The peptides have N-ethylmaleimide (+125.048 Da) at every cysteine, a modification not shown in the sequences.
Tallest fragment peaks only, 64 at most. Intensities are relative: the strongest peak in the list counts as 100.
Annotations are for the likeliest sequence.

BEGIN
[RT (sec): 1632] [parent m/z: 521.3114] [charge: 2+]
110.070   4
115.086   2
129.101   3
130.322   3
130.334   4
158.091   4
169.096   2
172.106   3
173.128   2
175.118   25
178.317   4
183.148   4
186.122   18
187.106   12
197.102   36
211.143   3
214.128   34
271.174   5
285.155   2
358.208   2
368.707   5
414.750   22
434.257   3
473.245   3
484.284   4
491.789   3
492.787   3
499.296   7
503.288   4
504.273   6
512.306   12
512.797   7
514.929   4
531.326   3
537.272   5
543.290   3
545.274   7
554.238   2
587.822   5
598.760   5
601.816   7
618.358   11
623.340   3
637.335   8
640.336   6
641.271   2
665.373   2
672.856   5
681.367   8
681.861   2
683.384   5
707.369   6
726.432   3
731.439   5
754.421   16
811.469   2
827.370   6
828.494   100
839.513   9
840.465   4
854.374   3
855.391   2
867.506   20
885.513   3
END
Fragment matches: y1-NH3 = 158.091 | y1 = 175.118 | int PL-CO = 183.148 | b2-NH3 = 197.102 | int PL = 211.143 | b2 = 214.128 | y2-NH3 = 271.174 | b8-H2O²⁺ = 368.707 | y8²⁺ = 414.750 | b9²⁺ = 434.257 | y9-NH3²⁺ = 484.284 | precursor-H2O²⁺ = 512.306 | precursor-NH3²⁺ = 512.797 | y5 = 531.326 | y6 = 618.358 | b7-H2O = 665.373 | b7 = 683.384 | y7 = 731.439 | b8 = 754.421 | y8-NH3 = 811.469 | y8 = 828.494 | a9 = 839.513 | b9 = 867.506
Suggested sequence: GRPLSATALR
Probability: 99%
Modifications: none | Chemical formula: C44H80N16O13 | Calculated monoisotopic mass: 1040.6091 Da | Precursor mass error: -0.8 ppm | Explained intensity: 65% | Cleavages seen: 7 of 9 | Order not shown by the fragments: G1-R2, A6-T7

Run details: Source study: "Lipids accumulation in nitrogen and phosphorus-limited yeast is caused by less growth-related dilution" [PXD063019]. Species listed for the study: Yarrowia lipolytica and Rhodotorula toruloides. Conditions of this sample: strain: IFO0880; material: cells; method: label-free data-dependent acquisition, Orbitrap Fusion Lumos. Proteolysis: trypsin. MS/MS fragmentation: HCD.